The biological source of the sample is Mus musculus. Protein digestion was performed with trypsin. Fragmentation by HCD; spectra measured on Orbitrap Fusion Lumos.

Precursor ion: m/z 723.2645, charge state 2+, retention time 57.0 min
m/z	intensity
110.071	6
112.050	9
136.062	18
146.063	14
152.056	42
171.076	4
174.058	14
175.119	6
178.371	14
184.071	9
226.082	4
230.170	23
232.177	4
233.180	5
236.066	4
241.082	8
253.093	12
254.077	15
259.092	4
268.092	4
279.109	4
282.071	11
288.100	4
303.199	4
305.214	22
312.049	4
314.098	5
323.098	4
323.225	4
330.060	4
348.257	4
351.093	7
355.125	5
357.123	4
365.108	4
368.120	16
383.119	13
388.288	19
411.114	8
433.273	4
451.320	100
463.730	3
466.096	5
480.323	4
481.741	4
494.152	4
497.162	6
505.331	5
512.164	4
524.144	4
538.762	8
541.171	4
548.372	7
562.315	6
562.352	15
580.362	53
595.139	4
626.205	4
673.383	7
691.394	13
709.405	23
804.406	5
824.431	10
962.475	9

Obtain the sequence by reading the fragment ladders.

Charge 2+ and m/z 723.2645 put the neutral mass of the precursor at 1444.514 Da.

y ladder from the C-terminus, baseline water + proton = 19.018:
y1 451.320: +432.302 = K(+304.21)
y2 580.362: +129.042 = E
y3 709.405: +129.043 = E
y4 824.431: +115.026 = D
From the last y ion up to MH+: 621.09 = a stretch that the mass alone does not identify

The b-ion series, read from the N-terminus, with a start of 1.007 (one proton):
b1 174.058: +173.051 = M with the terminal +42.01
b2 288.100: +114.042 = N

From b 288.100, y 824.431 and the neutral mass: 334.00 = a stretch that the mass alone does not identify

From these steps alone: [Acetyl]-MN[334.00]DEEK[TMTpro].

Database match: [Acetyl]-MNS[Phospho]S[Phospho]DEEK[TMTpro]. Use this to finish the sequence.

334.00 = S[Phospho]S[Phospho] (calculated 333.997)
Peptide mass: 1444.515 Da (calculated).

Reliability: 0.99
Ion assignments:
- y1, 451.320
- y2, 580.362
- y3, 709.405
- y4, 824.431
- b1, 174.058
- b2, 288.100
- y2-H2O, 562.352
- y3-H2O, 691.394
- b3-H3PO4, 357.123
- a1, 146.063
- tag ion, 305.214